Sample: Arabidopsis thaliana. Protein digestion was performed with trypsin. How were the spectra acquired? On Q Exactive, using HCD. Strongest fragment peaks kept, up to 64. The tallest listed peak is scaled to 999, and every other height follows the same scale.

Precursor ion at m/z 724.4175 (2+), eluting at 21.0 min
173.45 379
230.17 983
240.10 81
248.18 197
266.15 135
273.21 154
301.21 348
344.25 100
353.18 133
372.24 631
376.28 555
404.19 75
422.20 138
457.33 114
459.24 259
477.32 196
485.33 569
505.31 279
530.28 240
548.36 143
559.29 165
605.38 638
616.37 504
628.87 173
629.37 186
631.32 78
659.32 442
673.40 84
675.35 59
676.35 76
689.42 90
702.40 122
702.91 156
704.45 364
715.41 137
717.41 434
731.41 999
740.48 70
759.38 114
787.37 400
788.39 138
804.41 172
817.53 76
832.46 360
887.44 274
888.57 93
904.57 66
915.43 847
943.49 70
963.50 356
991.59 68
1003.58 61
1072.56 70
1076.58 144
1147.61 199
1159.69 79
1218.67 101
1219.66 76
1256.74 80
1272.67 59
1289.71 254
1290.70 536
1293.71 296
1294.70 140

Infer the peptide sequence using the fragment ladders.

From precursor m/z 724.4175 and charge 2+, the neutral mass comes to 1446.820 Da.

y ions, from the C-terminus, starting at water plus a proton (19.018):
y1 376.28: +357.26 = K(+229.16)
y2 505.31: +129.03 = E
y4 731.41: +226.10 = a gap that may be E + P (this step gives no order)
y5 832.46: +101.05 = T
y6 963.50: +131.04 = M
y7 1076.58: +113.08 = L/I
y8 1147.61: +71.03 = A
MH+ minus the last y ion: 300.22 = A with the terminal +229.16

b series, N-terminal residue first, counted from a proton (1.007):
b1 301.21: +300.20 = A with the terminal +229.16
b2 372.24: +71.03 = A
b3 485.33: +113.09 = L/I
b4 616.37: +131.04 = M
b5 717.41: +101.04 = T

What the steps support is [TMT6plex]-AALMT{226.10}EK[TMT6plex]; they leave the rest open. Leu and Ile weigh the same, so both are written L.

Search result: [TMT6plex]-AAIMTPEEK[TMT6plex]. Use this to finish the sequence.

- PE: calculated 226.095, observed 226.10
The whole peptide comes to 1446.816 Da, against 1446.820 measured.

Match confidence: secure, 99%
Peak identities:
| m/z | ion |
|---|---|
| 230.17 | tag ion |
| 273.21 | a1 |
| 301.21 | b1 |
| 344.25 | a2 |
| 372.24 | b2 |
| 376.28 | y1 |
| 457.33 | a3 |
| 485.33 | b3 |
| 505.31 | y2 |
| 530.28 | y7-NH3 2+ |
| 616.37 | b4 |
| 689.42 | a5 |
| 715.41 | p-H2O 2+ |
| 717.41 | b5 |
| 731.41 | y4 |
| 832.46 | y5 |
| 963.50 | y6 |
| 1076.58 | y7 |
| 1147.61 | y8 |